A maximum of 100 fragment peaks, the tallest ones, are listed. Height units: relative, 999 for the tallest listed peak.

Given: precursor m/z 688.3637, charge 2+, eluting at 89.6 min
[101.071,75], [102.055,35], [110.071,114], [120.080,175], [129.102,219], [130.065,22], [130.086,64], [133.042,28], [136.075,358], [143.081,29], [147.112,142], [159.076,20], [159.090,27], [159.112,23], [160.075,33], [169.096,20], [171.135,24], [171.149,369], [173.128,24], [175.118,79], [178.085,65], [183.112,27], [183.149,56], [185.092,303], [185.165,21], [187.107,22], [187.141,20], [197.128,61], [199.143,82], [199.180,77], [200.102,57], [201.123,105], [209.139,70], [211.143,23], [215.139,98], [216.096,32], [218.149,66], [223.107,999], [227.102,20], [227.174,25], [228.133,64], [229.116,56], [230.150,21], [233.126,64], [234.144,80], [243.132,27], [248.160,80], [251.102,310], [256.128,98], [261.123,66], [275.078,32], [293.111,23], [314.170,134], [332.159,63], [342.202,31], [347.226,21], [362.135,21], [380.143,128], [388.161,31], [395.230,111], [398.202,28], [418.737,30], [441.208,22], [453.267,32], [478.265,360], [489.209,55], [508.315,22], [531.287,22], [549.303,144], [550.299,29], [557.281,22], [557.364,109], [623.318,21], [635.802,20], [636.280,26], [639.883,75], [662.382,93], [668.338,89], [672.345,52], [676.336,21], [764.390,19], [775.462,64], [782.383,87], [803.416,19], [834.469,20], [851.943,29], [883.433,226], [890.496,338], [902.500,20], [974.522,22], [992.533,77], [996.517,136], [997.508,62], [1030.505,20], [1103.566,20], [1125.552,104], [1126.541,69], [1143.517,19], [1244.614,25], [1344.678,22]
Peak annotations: [(147.112, "y1"), (234.144, "y2"), (347.226, "y3"), (557.364, "y5"), (834.469, "y7"), (992.533, "y9"), (185.092, "b2"), (256.128, "b3"), (441.208, "b5"), (129.102, "y1-H2O"), (130.086, "y1-NH3"), (974.522, "y9-H2O"), (1103.566, "y10-NH3"), (1125.552, "b11-NH3"), (228.133, "a3"), (101.071, "Q immonium"), (136.075, "Y immonium")]
What it could be:
1. [Acetyl]-AAAQGTYNPLLSK (confidence 0.99)
Modifications: acetylation on the N-terminus
Formula: C61H98N16O20
Bond coverage: 9 of 12
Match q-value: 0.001
Species: Mytilus edulis
Residues whose order the peaks leave open: A1-A2, Y7-N8, P9-L10
Probable co-eluting peptide: SYEITNC[Carbamidomethyl]LFTK [z=2] - y2 248.160, b2 251.102, b3 380.143, y3 395.230, y4 508.315, y5 668.338, y6 782.383, y7 883.433, y8 996.517

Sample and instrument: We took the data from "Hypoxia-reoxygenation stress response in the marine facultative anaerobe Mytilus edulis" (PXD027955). Biological source: Mytilus edulis. Recorded for this sample: material: digestive gland mitochondria; extract: phosphoprotein enrichment; treatment: normoxic control. Protein cleavage by trypsin. Acquisition instrument: Q Exactive.